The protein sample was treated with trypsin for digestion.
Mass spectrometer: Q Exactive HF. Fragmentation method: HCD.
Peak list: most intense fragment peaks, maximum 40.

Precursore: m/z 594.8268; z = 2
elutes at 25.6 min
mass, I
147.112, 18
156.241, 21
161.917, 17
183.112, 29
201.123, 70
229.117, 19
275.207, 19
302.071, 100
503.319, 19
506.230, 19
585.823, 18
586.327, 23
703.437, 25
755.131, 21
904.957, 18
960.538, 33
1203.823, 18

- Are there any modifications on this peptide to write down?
  None.

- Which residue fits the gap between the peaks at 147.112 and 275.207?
  Taking the difference yields 128.095, in agreement with lysine (K), residue mass 128.095.

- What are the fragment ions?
  y1 +K 147.112 | y2 +K 275.207 | y4 +VE 503.319 | y6 +TV 703.437 | y8 +EQ 960.538 | b2 +EV 229.117 | a2 201.123 | precursor-H2O^2 585.823 | precursor-H2O^2+i 586.327

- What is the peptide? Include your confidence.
  EVEQTVVEKK
Estimated probability: 0.99
Also possible: n/a

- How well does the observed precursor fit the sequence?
  Theoretical m/z = 594.8272, thus error = -0.6 ppm.